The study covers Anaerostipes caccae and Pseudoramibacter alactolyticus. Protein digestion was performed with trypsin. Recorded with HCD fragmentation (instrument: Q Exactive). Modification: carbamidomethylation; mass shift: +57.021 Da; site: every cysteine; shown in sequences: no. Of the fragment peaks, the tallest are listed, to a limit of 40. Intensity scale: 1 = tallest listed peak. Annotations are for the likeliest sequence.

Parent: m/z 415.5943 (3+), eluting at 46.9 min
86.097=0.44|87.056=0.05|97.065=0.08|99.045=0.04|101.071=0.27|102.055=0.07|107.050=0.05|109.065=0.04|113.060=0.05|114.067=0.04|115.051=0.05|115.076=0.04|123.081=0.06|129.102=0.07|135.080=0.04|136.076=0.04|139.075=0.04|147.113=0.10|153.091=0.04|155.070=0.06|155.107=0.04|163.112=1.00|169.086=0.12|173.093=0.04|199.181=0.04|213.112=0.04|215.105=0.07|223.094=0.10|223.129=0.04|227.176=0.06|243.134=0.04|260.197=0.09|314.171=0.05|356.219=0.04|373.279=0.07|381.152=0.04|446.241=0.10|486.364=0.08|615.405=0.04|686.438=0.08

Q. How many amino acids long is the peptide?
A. 11 residues long.

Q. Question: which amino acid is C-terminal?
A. Lysine, written K.

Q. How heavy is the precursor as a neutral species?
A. By the relation M = (m/z − 1.00728) × 3, M is 1243.761 Da.

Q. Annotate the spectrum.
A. y1 +K at 147.11; y2 +L at 260.20; y3 +L at 373.28; y4 +I at 486.36; y5 +E at 615.41; y6 +A at 686.44; b4 at 446.24; y1-H2O at 129.10; internal IAE at 314.17; internal EIL at 356.22; imm L/I at 86.10; imm E at 102.06

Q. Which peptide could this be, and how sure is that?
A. M[Oxidation]KVAIAEILLK [99%]

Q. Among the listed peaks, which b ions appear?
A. b4.

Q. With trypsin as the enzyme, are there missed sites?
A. Missed after K2; count 1.